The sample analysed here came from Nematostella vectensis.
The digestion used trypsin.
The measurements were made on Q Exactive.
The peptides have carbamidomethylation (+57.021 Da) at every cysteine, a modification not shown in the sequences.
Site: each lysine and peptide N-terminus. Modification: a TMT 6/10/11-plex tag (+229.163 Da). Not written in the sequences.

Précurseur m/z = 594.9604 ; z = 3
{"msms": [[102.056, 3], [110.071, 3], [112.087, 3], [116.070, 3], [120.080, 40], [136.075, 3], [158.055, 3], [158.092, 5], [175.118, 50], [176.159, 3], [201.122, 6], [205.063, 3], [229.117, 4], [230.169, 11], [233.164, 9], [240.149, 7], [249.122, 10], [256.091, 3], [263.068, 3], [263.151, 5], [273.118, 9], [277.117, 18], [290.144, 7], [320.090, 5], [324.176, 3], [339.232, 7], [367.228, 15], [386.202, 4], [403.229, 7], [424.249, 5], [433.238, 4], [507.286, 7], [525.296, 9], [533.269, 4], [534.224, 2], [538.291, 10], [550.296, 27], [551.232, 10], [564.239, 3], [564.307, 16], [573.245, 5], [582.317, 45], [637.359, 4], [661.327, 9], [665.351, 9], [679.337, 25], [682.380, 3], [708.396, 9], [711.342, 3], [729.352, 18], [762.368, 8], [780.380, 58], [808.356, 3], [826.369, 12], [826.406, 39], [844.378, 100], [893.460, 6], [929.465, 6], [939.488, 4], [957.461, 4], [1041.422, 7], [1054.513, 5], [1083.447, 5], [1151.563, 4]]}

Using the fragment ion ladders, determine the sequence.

A neutral mass of 1781.859 Da follows from the precursor at m/z 594.9604 with charge 3+.

Beginning at water plus a proton (19.018), read the y ions from the C-terminus:
y1 175.118: +156.100 = R
y2 290.144: +115.026 = D
y3 403.229: +113.085 = L/I
y4 550.296: +147.067 = F
y5 679.337: +129.041 = E
y6 826.406: +147.069 = F
y7 939.488: +113.082 = L/I
y8 1054.513: +115.025 = D
Subtract the last y ion from the whole peptide (MH+): 728.35 = a stretch of undetermined residues

b ions read from the N-terminal end; the starting point is a proton (1.007):
b1 367.228: +366.221 = H with the terminal +229.16
b2 424.249: +57.021 = G
b3 525.296: +101.047 = T
b4 582.317: +57.021 = G
b5 729.352: +147.035 = M(+15.99)
b6 844.378: +115.026 = D
b7 957.461: +113.083 = L/I

The peptide that matches is HGTGM[Oxidation]DLFEFIDR, with a calculated mass of 1781.861 Da. The ladders do not distinguish L from I.

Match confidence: firm
Assignments: 844.378 -> b6 | 780.380 -> b6-CH4SO | 175.118 -> y1 | 582.317 -> b4 | 120.080 -> immonium F | 826.406 -> y6 | 550.296 -> y4 | 679.337 -> y5 | 729.352 -> b5 | 277.117 -> int. FE | 564.307 -> b4-H2O | 367.228 -> b1 | 826.369 -> b6-H2O | 230.169 -> whole tag | 249.122 -> int. FE-CO | 273.118 -> y2-NH3 | 525.296 -> b3 | 661.327 -> y5-H2O | 665.351 -> b5-CH4SO | 290.144 -> y2 | 339.232 -> a1 | 507.286 -> b3-H2O | 403.229 -> y3 | 893.460 -> b7-CH4SO | 929.465 -> a7 | 201.122 -> int. DL-CO | 263.151 -> b3^2+ | 1054.513 -> y8 | 424.249 -> b2 | 320.090 -> int. GM[Oxidation]D | 158.092 -> y1-NH3 | 939.488 -> y7 | 533.269 -> y4-NH3 | 229.117 -> int. DL | 386.202 -> y3-NH3 | 957.461 -> b7 | 263.068 -> int. M[Oxidation]D | 711.342 -> b5-H2O | 110.071 -> immonium H | 205.063 -> int. GM[Oxidation] | 112.087 -> immonium R-NH3